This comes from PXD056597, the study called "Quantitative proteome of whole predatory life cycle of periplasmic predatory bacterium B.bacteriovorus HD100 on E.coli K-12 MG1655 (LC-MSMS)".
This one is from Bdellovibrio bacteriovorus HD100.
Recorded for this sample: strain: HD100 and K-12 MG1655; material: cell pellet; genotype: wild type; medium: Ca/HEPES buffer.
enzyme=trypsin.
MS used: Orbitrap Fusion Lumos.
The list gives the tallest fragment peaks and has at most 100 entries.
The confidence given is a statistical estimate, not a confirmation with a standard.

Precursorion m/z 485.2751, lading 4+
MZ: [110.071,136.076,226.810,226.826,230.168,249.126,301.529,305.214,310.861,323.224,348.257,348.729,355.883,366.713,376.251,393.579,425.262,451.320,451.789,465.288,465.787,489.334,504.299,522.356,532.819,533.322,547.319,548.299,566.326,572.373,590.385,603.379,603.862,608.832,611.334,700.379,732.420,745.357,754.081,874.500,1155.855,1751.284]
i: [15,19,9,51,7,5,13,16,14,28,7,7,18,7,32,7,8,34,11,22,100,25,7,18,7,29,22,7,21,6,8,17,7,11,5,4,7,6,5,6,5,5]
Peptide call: [TMTpro]-ALNEAAEQGDLAK[TMTpro]
Confidence: 0.99
Alternative assignments: nothing close
Mods: a TMTpro tag on the N-terminus and a TMTpro tag on K13; Precursor error: -0.1 ppm; Intensity explained: 25%; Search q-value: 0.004; Protein match: Uncharacterized protein (Bd3460, Q6MHS9); Protein positions: 32-44; Protein's organism: Bdellovibrio bacteriovorus
Assignments: y1 at 451.320 | y2 at 522.356 | b1 at 376.251 | b2 at 489.334 | b3 at 603.379 | b4 at 732.420 | b6 at 874.500 | a1 at 348.257 | intact tag at 305.214